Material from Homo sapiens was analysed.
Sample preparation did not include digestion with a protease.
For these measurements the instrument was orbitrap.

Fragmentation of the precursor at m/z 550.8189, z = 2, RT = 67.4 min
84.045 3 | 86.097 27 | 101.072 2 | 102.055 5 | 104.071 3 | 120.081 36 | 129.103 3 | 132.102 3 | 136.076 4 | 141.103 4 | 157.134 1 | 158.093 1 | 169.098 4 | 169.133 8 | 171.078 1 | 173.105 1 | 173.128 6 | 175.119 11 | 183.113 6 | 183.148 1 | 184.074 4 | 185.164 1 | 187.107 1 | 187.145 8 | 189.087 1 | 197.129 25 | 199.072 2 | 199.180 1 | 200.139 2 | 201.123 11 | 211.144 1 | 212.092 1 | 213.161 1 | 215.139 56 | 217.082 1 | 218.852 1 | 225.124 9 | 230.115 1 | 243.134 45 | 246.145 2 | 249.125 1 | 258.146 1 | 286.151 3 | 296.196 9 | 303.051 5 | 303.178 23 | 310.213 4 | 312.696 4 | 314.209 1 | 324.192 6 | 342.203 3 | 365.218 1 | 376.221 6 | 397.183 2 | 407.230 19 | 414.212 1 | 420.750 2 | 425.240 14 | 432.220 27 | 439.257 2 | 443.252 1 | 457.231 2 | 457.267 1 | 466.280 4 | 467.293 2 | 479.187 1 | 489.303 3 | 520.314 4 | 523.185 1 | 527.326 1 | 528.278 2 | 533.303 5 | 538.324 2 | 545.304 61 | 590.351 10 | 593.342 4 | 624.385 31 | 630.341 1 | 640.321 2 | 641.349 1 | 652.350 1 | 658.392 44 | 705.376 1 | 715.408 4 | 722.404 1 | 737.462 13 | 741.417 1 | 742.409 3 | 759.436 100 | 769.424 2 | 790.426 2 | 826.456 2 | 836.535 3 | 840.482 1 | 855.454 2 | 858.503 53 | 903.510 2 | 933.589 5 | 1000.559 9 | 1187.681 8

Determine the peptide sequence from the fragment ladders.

Precursor: m/z 550.8189; charge: 2+; neutral mass: 1099.623 Da.

y ions in order from the C-terminus, measured from water plus a proton (19.018):
y1 175.119: +156.101 = R
y2 303.178: +128.059 = Q
y3 432.220: +129.042 = E
y4 545.304: +113.084 = L/I
y5 658.392: +113.088 = L/I
y6 759.436: +101.044 = T
y7 858.503: +99.067 = V
Subtracting the last y ion from MH+: 242.13 = a gap that could be E + L/I, or K + N

The b series is read from the N-terminus and starts from a proton (1.007):
b2 243.134: +242.127 = a gap that could be E + L/I, or K + N
b3 342.203: +99.069 = V
b4 443.252: +101.049 = T

Putting the steps together: [gap 242.127]VTLLEQR. This is not a full sequence. Each L may be isoleucine.

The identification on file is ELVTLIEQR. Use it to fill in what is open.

- EL: calculated 242.127, observed 242.127
Calculated mass 1099.624 Da; observed 1099.623 Da.

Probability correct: 0.99
Fragment matches:
* 759.436 = y6+
* 545.304 = y4+
* 215.139 = a2+
* 858.503 = y7+
* 243.134 = b2+
* 658.392 = y5+
* 86.097 = imm(L/I)
* 432.220 = y3+
* 303.178 = y2+
* 425.240 = b4-H2O+
* 175.119 = y1+
* 201.123 = internal-VT
* 225.124 = b2-H2O+
* 324.192 = b3-H2O+
* 183.113 = internal-VT-H2O
* 173.128 = internal-VT-CO
* 102.055 = a1+
* 342.203 = b3+
* 742.409 = y6-NH3+
* 286.151 = y2-NH3+
* 84.045 = imm(E-H2O)
* 420.750 = y7-H2O++
* 538.324 = b5-H2O+
* 528.278 = y4-NH3+
* 101.072 = imm(Q)
* 314.209 = a3+
* 414.212 = y3-H2O+
* 185.164 = internal-LV-CO
* 213.161 = internal-LV
* 443.252 = b4+
* 457.267 = internal-TLIE
* 158.093 = y1-NH3+